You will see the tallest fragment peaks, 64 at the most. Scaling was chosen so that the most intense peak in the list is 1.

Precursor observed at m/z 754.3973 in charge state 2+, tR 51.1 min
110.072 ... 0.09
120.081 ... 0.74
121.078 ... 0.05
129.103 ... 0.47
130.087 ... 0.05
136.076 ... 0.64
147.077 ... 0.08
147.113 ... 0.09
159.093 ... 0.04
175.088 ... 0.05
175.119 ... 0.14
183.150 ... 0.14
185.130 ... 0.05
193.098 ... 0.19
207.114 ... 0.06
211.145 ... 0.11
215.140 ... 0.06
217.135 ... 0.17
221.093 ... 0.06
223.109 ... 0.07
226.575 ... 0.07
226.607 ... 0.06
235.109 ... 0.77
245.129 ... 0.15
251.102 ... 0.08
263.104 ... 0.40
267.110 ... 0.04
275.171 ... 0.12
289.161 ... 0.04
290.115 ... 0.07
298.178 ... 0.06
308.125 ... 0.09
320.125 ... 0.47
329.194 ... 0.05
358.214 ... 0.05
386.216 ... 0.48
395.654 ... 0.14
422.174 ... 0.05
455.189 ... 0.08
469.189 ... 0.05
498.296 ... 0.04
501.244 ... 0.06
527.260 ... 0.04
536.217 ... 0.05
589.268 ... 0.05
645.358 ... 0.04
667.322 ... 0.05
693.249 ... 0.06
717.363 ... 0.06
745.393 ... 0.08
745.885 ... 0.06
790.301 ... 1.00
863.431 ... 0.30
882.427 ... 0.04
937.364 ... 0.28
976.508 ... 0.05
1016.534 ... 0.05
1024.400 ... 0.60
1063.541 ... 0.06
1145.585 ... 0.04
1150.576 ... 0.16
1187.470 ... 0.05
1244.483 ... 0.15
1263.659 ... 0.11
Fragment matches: 147.077 y1 +Q, 275.171 y2 +K, 863.431 y7, 976.508 y8 +L, 1063.541 y9 +S, 1150.576 y10 +S, 1263.659 y11 +L, 245.129 b2 +FP, 358.214 b3 +L, 645.358 b6 +SSL, 217.135 a2, 745.393 p-H2O++, 745.885 p-NH3++, 298.178 internal PLS, 498.296 internal PLSSL, 717.363 internal PENTFK, 120.081 imm F
Leading candidate: FPLSSLPENTFKQ [almost certain]
Elemental formula: C70H106N16O21; Calculated monoisotopic mass: 1506.7718 Da; Share of listed intensity explained: 23%; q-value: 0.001; Precursor neutral mass: 1506.780 Da; Residues whose order the peaks leave open: F1-P2, P7-F11

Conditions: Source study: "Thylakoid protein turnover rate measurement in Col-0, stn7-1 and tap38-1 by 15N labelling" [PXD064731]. The analysed material came from Arabidopsis thaliana. Sample details: strain: Col-0; genotype: wild type; treatment: 15N metabolic labelling. The enzyme used for digestion was trypsin. Tandem mass spectra were obtained on Orbitrap Exploris 240 by means of HCD fragmentation.